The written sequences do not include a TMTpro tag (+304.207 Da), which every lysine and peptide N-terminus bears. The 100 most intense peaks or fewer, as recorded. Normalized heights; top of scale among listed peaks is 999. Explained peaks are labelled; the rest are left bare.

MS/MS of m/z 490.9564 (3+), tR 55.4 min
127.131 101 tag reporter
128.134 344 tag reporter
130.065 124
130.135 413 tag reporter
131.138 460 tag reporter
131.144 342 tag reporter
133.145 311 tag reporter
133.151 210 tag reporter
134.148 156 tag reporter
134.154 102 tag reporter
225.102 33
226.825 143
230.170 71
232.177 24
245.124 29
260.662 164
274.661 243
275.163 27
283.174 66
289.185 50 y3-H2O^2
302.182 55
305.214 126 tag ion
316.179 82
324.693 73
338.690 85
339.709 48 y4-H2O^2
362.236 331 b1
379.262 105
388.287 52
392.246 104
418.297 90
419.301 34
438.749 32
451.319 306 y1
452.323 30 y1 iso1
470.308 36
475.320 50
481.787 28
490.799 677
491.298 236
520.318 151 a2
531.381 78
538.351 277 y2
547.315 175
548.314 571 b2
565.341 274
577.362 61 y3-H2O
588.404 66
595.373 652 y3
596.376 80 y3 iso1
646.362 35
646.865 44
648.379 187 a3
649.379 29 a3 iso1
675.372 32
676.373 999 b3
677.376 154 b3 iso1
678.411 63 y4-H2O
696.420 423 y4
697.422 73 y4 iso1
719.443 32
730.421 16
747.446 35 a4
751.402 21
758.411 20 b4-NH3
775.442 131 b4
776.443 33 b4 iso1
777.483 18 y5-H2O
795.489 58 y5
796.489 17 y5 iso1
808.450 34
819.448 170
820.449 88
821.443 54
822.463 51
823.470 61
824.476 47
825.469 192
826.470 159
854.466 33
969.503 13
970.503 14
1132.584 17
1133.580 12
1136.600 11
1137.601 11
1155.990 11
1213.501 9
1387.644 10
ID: GWQVTGSK (firm)
Chemical formula: C54[13C]14H109N13[15N]4O18 | Precursor mass error: -0.9 ppm | Explained intensity: 62% | Cleavages seen: 7 of 7 | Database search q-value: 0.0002 | Measured neutral mass: 1469.847 Da | Residues whose order the peaks leave open: none

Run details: Protease for the digest: trypsin. MS used: Orbitrap Fusion Lumos.